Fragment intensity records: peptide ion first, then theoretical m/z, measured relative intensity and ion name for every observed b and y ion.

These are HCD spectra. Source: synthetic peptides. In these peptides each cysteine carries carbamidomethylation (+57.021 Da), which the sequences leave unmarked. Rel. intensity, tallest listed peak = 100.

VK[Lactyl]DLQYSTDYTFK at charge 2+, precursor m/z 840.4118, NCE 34
147.113;30 [y1+]
294.181;21 [y2+]
300.192;53 [b2+]
395.229;24 [y3+]
415.219;100 [b3+]
528.303;6 [b4+]
558.292;37 [y4+]
673.319;9 [y5+]
774.367;23 [y6+]
861.399;38 [y7+]
1024.462;63 [y8+]
1152.521;22 [y9+]
1265.605;23 [y10+]
1380.632;56 [y11+]

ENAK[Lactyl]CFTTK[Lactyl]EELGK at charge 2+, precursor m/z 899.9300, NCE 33
147.113;32 [y1+]
204.134;44 [y2+]
244.093;41 [b2+]
315.130;21 [b3+]
317.218;45 [y3+]
446.261;55 [y4+]
575.304;63 [y5+]
775.420;33 [y6+]
876.467;46 [y7+]
977.515;94 [y8+]
1124.583;100 [y9+]

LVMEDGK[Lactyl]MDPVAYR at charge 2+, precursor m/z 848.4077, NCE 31
175.119;27 [y1+]
213.160;69 [b2+]
338.182;24 [y2+]
409.219;5 [y3+]
473.243;2 [b4+]
554.776;4 [y9++]
588.270;23 [b5+]
605.341;100 [y5+]
645.291;2 [b6+]
720.367;20 [y6+]
851.408;22 [y7+]
976.448;1 [b8+]
1051.524;4 [y8+]
1091.475;3 [b9+]
1108.546;43 [y9+]
1223.573;15 [y10+]
1352.615;8 [y11+]
1483.656;14 [y12+]

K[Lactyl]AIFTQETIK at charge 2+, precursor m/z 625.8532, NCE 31
147.113;39 [y1+]
260.197;13 [y2+]
272.160;100 [b2+]
361.245;8 [y3+]
385.245;62 [b3+]
490.277;18 [y8++]
490.287;18 [y4+]
496.258;16 [b8++]
532.313;8 [b4+]
552.800;3 [b9++]
618.346;8 [y5+]
719.393;48 [y6+]
866.462;88 [y7+]
890.462;7 [b7+]
979.546;74 [y8+]
1050.583;32 [y9+]